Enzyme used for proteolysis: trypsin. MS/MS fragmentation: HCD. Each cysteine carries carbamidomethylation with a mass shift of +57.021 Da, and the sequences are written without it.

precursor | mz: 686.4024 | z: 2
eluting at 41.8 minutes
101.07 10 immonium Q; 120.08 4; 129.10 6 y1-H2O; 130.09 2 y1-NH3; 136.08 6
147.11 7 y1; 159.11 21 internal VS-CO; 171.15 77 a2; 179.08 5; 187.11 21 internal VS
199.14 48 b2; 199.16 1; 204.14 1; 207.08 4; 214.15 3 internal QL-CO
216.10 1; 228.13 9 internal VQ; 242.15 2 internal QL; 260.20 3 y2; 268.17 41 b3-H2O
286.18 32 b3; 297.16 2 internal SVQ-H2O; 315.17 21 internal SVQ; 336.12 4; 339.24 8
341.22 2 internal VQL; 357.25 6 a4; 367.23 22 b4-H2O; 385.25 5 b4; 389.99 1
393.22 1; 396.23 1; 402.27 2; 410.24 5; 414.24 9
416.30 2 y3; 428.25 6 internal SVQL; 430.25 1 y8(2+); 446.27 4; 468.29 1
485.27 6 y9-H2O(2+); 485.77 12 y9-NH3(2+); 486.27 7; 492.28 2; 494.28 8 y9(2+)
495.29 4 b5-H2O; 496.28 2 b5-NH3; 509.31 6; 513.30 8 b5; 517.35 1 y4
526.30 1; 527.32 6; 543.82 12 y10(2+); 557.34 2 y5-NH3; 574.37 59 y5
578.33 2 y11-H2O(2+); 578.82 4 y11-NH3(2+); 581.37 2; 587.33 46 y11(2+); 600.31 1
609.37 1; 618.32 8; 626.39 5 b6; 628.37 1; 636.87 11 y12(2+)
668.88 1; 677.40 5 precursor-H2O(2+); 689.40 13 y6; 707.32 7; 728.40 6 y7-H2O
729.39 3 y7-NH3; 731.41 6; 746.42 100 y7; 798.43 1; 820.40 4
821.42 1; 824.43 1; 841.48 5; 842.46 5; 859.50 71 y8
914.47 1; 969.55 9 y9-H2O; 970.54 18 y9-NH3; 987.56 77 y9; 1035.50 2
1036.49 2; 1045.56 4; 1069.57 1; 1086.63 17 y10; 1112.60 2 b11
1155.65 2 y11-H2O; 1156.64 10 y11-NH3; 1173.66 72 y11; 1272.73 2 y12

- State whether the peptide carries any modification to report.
  Modifications to report: none.

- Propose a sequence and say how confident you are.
  VVSVQLGDGTRLK (almost certain)

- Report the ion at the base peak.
  That peak, m/z 746.42, is y7: the last 7 residues (GDGTRLK), charge 1+.